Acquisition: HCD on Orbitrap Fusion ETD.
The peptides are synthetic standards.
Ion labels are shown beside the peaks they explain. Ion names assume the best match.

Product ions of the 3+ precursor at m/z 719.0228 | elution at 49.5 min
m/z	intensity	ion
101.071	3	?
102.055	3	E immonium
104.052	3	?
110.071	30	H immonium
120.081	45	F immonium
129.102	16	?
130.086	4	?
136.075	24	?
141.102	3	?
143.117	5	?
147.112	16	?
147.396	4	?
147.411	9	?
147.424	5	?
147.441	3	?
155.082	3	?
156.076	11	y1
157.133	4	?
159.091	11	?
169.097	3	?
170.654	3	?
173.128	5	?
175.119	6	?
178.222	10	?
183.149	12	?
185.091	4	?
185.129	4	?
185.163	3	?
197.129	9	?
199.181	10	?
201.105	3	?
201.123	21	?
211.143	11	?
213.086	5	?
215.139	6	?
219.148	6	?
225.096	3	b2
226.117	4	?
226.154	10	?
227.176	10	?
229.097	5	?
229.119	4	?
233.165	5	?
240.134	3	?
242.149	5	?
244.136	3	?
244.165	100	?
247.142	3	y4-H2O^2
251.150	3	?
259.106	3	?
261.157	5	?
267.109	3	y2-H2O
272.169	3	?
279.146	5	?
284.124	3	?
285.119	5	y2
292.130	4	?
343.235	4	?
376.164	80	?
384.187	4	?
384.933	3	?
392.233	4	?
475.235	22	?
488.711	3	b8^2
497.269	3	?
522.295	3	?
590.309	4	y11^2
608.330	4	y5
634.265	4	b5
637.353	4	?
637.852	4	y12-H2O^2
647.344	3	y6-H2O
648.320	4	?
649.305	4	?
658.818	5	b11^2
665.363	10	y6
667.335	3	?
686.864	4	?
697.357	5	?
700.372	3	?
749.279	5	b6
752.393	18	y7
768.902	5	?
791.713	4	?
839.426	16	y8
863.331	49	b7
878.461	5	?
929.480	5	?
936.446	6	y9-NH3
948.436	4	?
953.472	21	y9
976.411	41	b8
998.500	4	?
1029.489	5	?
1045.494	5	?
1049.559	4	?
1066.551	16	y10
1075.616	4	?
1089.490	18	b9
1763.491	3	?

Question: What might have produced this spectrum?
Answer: HSFFDDNILLNSSGPLIEH
Estimated confidence: 0.99

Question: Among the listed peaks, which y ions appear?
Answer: y1, y2, y5, y6, y7, y8, y9, y10 and y11.

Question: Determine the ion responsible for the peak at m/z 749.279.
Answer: The ion observed at m/z 749.279 is b6. It represents the first 6 residues (HSFFDD), charge 1+.